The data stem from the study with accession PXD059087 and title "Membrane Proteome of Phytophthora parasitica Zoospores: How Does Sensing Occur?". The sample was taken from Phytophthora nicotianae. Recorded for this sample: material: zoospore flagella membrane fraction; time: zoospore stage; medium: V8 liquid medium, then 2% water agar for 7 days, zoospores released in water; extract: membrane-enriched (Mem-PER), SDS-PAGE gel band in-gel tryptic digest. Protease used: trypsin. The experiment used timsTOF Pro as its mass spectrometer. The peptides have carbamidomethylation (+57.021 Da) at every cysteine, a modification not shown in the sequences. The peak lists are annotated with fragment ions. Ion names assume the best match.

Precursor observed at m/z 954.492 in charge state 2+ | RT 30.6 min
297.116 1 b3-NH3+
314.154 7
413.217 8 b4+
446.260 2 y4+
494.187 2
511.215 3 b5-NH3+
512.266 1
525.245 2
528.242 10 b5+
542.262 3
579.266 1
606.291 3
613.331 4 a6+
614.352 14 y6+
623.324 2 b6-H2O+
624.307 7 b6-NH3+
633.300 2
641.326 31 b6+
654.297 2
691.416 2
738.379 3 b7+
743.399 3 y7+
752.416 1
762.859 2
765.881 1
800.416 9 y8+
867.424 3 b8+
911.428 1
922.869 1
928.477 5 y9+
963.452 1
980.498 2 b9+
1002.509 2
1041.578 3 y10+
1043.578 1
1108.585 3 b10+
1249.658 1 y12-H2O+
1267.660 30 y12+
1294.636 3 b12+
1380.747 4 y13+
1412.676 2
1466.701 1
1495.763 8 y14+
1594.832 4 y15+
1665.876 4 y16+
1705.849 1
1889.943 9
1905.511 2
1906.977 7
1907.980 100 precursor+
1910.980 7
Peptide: NQAVDLPELQGEPADIAK [very high, 99%]
Elemental formula: C82H134N22O30
Calculated mass: 1906.9636 Da
Bonds covered: 12 of 17
Order taken from the database: N1-Q2, P13-A14, D15-K18